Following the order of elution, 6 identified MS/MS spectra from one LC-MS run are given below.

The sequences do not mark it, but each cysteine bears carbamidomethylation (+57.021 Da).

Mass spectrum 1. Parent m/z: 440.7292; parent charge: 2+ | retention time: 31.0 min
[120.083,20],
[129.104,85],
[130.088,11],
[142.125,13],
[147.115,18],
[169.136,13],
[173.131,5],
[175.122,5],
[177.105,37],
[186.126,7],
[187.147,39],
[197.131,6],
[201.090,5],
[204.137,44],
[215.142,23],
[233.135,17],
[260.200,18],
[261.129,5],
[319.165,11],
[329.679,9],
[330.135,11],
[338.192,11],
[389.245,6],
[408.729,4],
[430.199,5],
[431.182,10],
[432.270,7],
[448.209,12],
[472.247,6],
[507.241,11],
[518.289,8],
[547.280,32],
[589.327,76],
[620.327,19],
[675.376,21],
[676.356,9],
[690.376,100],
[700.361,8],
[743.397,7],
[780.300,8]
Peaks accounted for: y(1) +R (175.12); y(4) +ATC (507.24); y(5) +L (620.33); b(2) +M(+15.99)I (261.13); a(2) (233.14)
What it could be:
#1 M(+15.99)ILATCR - 0.90
Calculated mass: 879.4306 Da
Error: +15.0 ppm
Bond coverage: 3 of 6

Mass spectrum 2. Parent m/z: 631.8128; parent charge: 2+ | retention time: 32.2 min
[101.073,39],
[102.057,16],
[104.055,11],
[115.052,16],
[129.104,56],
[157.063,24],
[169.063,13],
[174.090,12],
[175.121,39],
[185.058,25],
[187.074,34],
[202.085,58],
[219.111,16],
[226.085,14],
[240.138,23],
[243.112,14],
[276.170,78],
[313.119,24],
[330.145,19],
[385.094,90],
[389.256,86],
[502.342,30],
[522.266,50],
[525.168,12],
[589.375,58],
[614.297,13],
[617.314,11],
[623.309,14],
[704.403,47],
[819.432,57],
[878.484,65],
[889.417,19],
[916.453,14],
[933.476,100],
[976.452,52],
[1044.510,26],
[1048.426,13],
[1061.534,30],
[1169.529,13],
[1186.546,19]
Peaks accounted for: y(1) +R (175.12); y(2) +T (276.17); y(3) +I (389.26); y(4) +I (502.34); y(5) +S (589.38); y(6) +D (704.40); y(7) +D (819.43); y(8) +N (933.48); y(9) +Q (1061.53); b(2) +SN (202.09); b(3) +Q (330.15); y(8)-17 (916.45); y(9)-17 (1044.51); y(9)-18^2+ (522.27); b(2)-17 (185.06); b(3)-17 (313.12); a(2) (174.09); int. NQ (243.11); Imm-Q (101.07)
What it could be:
#1 SNQNDDSIITR - 0.99
Calculated mass: 1261.5899 Da
Error: +16.8 ppm
Bond coverage: 9 of 10

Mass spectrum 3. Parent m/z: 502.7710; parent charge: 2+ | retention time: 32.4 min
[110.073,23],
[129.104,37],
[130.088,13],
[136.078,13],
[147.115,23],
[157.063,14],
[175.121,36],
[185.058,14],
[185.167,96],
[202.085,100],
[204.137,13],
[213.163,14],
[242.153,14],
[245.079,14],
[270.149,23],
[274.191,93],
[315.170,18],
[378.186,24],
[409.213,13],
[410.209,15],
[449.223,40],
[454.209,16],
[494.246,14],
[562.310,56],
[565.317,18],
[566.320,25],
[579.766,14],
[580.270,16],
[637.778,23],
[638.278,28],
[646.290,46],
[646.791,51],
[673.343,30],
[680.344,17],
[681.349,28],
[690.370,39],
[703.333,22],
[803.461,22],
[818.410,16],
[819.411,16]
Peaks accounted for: y(1) +K (147.12); y(3) +CA (378.19); y(4) +A (449.22); y(5) +L (562.31); y(6) +Q (690.37); y(7) +I (803.46); b(2) +SN (202.09); b(3) +I (315.17); y(1)-18 (129.10); y(1)-17 (130.09); y(6)-17 (673.34); b(2)-17 (185.06)
What it could be:
#1 SNIQLACAK - 0.99
Calculated mass: 1003.5121 Da
Error: +15.3 ppm
Bond coverage: 6 of 8

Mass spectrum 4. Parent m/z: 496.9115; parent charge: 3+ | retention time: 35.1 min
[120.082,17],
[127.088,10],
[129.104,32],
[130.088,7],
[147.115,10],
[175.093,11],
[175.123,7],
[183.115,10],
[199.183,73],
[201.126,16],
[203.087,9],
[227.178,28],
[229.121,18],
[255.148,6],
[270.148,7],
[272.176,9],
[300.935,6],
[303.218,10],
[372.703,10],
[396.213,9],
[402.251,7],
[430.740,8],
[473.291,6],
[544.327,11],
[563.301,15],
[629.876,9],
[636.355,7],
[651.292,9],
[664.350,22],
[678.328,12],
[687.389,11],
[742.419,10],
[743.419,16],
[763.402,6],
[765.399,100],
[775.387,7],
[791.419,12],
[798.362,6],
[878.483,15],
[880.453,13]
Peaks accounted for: y(1) +R (175.12); y(4) +GIG (402.25); y(5) +A (473.29); y(6) +A (544.33); b(6) (651.29); b(7) +F (798.36); Imm-F (120.08)
What it could be:
#1 HEQNAAFM(+15.99)AAGIGR - 0.90
Calculated mass: 1487.6939 Da
Error: +12.6 ppm
Bond coverage: 6 of 13

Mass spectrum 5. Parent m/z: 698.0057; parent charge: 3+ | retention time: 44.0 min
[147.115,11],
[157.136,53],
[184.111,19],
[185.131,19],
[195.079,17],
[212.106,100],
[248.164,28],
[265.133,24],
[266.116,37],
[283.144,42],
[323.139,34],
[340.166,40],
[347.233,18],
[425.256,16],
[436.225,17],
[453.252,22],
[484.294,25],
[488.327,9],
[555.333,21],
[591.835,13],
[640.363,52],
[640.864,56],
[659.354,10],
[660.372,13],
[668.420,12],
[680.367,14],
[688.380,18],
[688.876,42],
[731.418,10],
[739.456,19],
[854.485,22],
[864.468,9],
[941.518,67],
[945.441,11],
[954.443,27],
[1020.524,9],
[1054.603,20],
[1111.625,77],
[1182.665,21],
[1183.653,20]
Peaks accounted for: y(4) (488.33); y(6) +GD (660.37); y(7) +A (731.42); y(10) +TGM (1020.52); y(17)^2+ (954.44); b(2) +AI (185.13); y(17)-18^2+ (945.44); a(2) (157.14)
What it could be:
#1 AIEENQSHYTGMAGDLSLR - 0.90
Calculated mass: 2090.9691 Da
Error: +12.5 ppm
Bond coverage: 5 of 18
Likely also present: NPAGLSDALAHVTK (2+, m/z 697.38): y(1) (147.12); b(2) (212.11); y(2) (248.16); b(3) (283.14); b(4) (340.17); y(3) (347.23); b(5) (453.25); y(4) (484.29); y(5) (555.33); y(6) (668.42); y(7) (739.46); y(8) (854.49); y(9) (941.52); y(10) (1054.60); y(11) (1111.63); y(12) (1182.67)

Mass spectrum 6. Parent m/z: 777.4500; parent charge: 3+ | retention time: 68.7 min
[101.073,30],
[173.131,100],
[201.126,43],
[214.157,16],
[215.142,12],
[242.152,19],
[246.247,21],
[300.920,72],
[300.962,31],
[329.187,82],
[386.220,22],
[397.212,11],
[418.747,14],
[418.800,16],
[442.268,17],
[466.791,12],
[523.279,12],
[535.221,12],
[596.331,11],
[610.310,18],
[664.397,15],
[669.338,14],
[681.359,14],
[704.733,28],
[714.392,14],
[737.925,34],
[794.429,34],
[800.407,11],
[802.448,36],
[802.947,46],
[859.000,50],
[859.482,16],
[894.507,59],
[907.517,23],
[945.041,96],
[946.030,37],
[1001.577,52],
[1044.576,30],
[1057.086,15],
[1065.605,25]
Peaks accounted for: y(3) +PNR (386.22); y(4) +H (523.28); y(5) +S (610.31); y(6) +A (681.36); y(7) +L (794.43); y(8) +L (907.52); y(9) +H (1044.58); y(12)^2+ +GIL (664.40); y(13)^2+ +F (737.93); y(14)^2+ +E (802.45); y(15)^2+ +L (859.00); y(16)^2+ +A (894.51); y(17)^2+ +T (945.04); y(18)^2+ +L (1001.58); y(19)^2+ +Q (1065.61); b(2) +SI (201.13); b(3) +Q (329.19); b(4) +L (442.27); y(19)-17^2+ (1057.09); a(2) (173.13); int. IQ-28 (214.16); int. LT (215.14); int. IQ (242.15); Imm-Q (101.07); y(14)^2+ M+1 (802.95)
What it could be:
#1 SIQLTALEFGILHLLASHPNR - 0.99
Calculated mass: 2329.2906 Da
Error: +16.1 ppm
Bond coverage: 15 of 20

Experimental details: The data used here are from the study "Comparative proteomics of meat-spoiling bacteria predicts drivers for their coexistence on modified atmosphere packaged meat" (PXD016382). Recorded for this sample: material: bacterial cells; medium: meat simulation medium; time: exponential growth phase. Digest: trypsin. The spectra come from Q Exactive HF-X, and fragmentation was by HCD.